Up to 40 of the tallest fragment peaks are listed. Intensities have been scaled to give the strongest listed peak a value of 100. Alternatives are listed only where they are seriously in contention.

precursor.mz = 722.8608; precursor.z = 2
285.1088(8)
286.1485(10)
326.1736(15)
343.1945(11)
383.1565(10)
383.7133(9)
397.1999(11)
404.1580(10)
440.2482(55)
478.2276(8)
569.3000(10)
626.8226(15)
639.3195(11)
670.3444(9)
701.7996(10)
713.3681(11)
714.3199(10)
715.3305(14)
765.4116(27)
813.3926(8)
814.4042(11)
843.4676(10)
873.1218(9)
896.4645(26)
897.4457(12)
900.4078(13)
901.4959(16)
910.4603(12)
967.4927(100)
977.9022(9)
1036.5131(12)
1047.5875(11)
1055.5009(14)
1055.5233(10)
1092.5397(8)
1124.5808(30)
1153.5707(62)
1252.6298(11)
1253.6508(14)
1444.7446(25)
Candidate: KDPVPDLMAWVSS - confident
Intensity explained: 46%
Taxon: Mus musculus
Measured neutral mass: 1443.707 Da
Specificity: one end was not made by the enzyme
Fragment ions:
285.1088(8) (?)
286.1485(10) (?)
326.1736(15) (?)
343.1945(11) (?)
383.1565(10) (?)
383.7133(9) (?)
397.1999(11) (?)
404.1580(10) (?)
440.2482(55) (b4)
478.2276(8) (y4)
569.3000(10) (?)
626.8226(15) (b11 2+)
639.3195(11) (?)
670.3444(9) (b12 2+)
701.7996(10) (?)
713.3681(11) (?)
714.3199(10) (?)
715.3305(14) (?)
765.4116(27) (b7)
813.3926(8) (?)
814.4042(11) (?)
843.4676(10) (?)
873.1218(9) (?)
896.4645(26) (b8)
897.4457(12) (?)
900.4078(13) (?)
901.4959(16) (?)
910.4603(12) (?)
967.4927(100) (b9)
977.9022(9) (?)
1036.5131(12) (?)
1047.5875(11) (?)
1055.5009(14) (?)
1055.5233(10) (?)
1092.5397(8) (?)
1124.5808(30) (?)
1153.5707(62) (b10)
1252.6298(11) (b11)
1253.6508(14) (?)
1444.7446(25) (?)

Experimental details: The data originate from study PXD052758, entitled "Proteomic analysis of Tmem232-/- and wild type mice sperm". Source organism: Mus musculus. Digested with trypsin. The mass spectrometer used for acquisition was timsTOF Pro. Fragment m/z values are singly charged equivalents where a charge could be assigned, and as recorded otherwise.